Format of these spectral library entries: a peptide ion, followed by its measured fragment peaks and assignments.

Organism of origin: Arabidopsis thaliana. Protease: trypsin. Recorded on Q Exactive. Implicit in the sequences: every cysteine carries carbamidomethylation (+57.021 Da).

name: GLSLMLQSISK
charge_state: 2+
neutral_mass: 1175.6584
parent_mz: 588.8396
mz_values: [120.082, 129.103, 130.087, 136.077, 143.119, 147.113, 171.114, 173.129, 175.120, 185.166, 201.125, 217.139, 234.146, 240.135, 242.152, 245.132, 258.146, 260.199, 311.174, 314.155, 325.225, 332.166, 347.230, 353.222, 427.238, 434.262, 442.212, 460.227, 544.313, 545.298, 555.297, 562.323, 573.312, 585.293, 607.389, 675.408, 708.432, 806.449, 919.531, 1006.562]
intensity_values: [335, 181, 139, 99, 999, 212, 504, 529, 61, 159, 292, 143, 285, 353, 134, 102, 419, 57, 139, 101, 135, 90, 243, 116, 62, 319, 107, 58, 116, 139, 54, 287, 57, 101, 119, 683, 159, 894, 175, 366]
label: [null, "y1-H2O", "y1-NH3", null, "a2", "y1", "b2", "int LS-CO", null, null, "int LS", "int LM-CO", "y2", "b3-H2O", "int LQ", "int LM", "b3", null, null, "int SLM-H2O", null, "int SLM", "y3", "b4-H2O", null, "y4", null, "int MLQS", "y5-H2O", "y5-NH3", null, "y5", null, null, null, "y6", null, "y7", "y8", "y9"]
Assignment confidence: 99%

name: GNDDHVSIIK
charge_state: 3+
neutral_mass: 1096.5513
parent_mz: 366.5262
mz_values: [120.082, 127.051, 129.103, 130.087, 147.114, 155.046, 172.073, 173.130, 175.121, 199.182, 201.125, 237.136, 253.095, 260.198, 348.727, 350.110, 373.283, 406.239, 419.236, 437.143, 460.316, 463.754, 465.140, 467.192, 500.285, 512.262, 518.284, 522.162, 536.212, 546.279, 554.224, 559.386, 564.211, 616.205, 633.225, 649.294, 651.243, 667.308, 729.295, 746.318]
intensity_values: [104, 526, 772, 837, 999, 239, 200, 112, 148, 94, 120, 82, 145, 464, 211, 89, 118, 128, 96, 86, 306, 107, 202, 127, 328, 228, 94, 84, 219, 133, 114, 253, 162, 111, 194, 178, 185, 92, 88, 232]
label: [null, null, "y1-H2O", "y1-NH3", "y1", "b2-NH3", "b2", "int SI-CO", null, null, "int SI", "int HV", "int DH", "y2", "y6++", null, "y3", "y7++", null, null, "y4", "y8++", null, "int DDHV", null, "y9-NH3++", null, "b5-NH3", null, null, null, "y5", null, null, null, null, null, null, null, null]
Assignment confidence: 99%

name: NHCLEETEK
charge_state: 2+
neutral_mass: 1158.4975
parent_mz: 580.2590
mz_values: [120.082, 129.103, 130.087, 133.044, 147.113, 175.120, 190.062, 207.089, 224.115, 230.151, 235.084, 240.135, 248.163, 252.110, 258.146, 276.157, 298.098, 334.141, 377.205, 395.114, 395.231, 403.167, 412.141, 435.186, 466.247, 488.240, 506.246, 523.236, 528.231, 554.227, 563.225, 563.735, 571.744, 635.287, 654.263, 748.379, 783.311, 849.324, 890.392, 908.409]
intensity_values: [184, 513, 386, 49, 540, 63, 56, 149, 80, 53, 863, 59, 241, 999, 212, 162, 50, 71, 293, 79, 290, 69, 219, 119, 64, 64, 152, 343, 154, 85, 255, 53, 243, 230, 154, 319, 75, 70, 134, 762]
label: [null, "y1-H2O", "y1-NH3", "Imm-C(cam)", "y1", null, null, null, "a2", null, "b2-NH3", null, null, "b2", "y2-H2O", "y2", "int HC", null, "y3", "b3-NH3", null, "int CLE", "b3", null, null, "y4-H2O", "y4", "y8++", null, null, null, null, "precursor-NH3++", "y5", "b5", "y6", "b6", null, "y7-H2O", "y7"]
Assignment confidence: 99%

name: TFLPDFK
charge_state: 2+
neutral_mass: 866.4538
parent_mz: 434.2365
mz_values: [120.082, 129.103, 130.087, 136.076, 147.114, 158.095, 175.120, 176.108, 177.102, 183.150, 203.118, 207.114, 210.950, 213.088, 221.130, 233.166, 235.109, 249.124, 261.161, 262.141, 263.141, 276.171, 294.146, 294.182, 326.172, 332.162, 360.156, 378.168, 387.272, 409.208, 445.247, 473.242, 488.252, 506.184, 506.263, 587.331, 601.335, 605.343, 619.349, 752.373]
intensity_values: [501, 189, 101, 55, 170, 22, 118, 22, 47, 46, 23, 23, 20, 160, 999, 106, 18, 255, 21, 41, 149, 51, 21, 419, 61, 18, 79, 22, 40, 69, 21, 46, 22, 19, 378, 51, 39, 54, 232, 57]
label: ["Imm-F", "y1-H2O", "y1-NH3", null, "y1", null, null, null, null, null, null, null, null, "int PD", "a2", "int FL-CO", null, "b2", "int FL", null, null, "y2-H2O", null, "y2", "int LPD", null, "int PDF", null, null, "y3", null, "int FLPD", "y4-H2O", null, "y4", null, "y5-H2O", null, "y5", null]
Assignment confidence: 99%